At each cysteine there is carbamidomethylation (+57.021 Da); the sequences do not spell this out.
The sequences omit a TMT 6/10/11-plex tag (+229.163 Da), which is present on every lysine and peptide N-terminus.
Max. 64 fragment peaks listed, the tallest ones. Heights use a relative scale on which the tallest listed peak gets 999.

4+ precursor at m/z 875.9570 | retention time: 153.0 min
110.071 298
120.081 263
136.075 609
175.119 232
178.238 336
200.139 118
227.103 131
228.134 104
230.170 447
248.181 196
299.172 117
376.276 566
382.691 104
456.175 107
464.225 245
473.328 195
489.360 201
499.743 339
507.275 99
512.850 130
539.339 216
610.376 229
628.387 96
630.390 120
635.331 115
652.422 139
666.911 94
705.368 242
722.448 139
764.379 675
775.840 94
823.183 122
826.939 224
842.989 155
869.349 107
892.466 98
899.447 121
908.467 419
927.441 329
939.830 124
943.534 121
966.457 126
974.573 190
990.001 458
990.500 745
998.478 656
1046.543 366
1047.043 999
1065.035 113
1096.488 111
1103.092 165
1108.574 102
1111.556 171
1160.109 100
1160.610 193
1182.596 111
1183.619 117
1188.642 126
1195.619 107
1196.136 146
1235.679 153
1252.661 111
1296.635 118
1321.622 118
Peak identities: 175.12 -> y1 +R, 966.46 -> y9, 826.94 -> y13²⁺, 908.47 -> y14²⁺ +Y, 990.00 -> y15²⁺ +Y, 1046.54 -> y16²⁺ +I, 1103.09 -> y17²⁺ +I, 1160.11 -> y18²⁺ +N, 1195.62 -> y19²⁺ +A, 507.28 -> b2 +NY, 635.33 -> b3 +Q, 764.38 -> b4 +E, 927.44 -> b5 +Y, 998.48 -> b6 +A, 1111.56 -> b7 +L, 1182.60 -> b8 +A, 1296.64 -> b9 +N, 899.45 -> y14-H2O²⁺, 299.17 -> internal LAN, 136.08 -> Y immonium, 230.17 -> intact tag, 990.50 -> y15²⁺ iso1, 1160.61 -> y18²⁺ iso1
First choice: NYQEYALANIIYYSLKESTTSEQSAR
Reliability: 99%
Competing matches: none found
PTMs: only the fixed ones | Formula: C150[13C]8H244N36[15N]2O51 | Precursor mass error: +3.2 ppm | Intensity explained: 46% | Bonds covered: 14 of 25 | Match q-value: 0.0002 | Protein: ATP synthase subunit gamma (ATP5F1C, A0ABI7YGW2) | Residues: 228-253

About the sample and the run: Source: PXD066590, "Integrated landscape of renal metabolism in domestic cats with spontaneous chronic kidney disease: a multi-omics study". The sample is from Felis catus. Experimental condition: material: kidney medulla. The proteins were cleaved with trypsin. Which instrument? Orbitrap Fusion Lumos.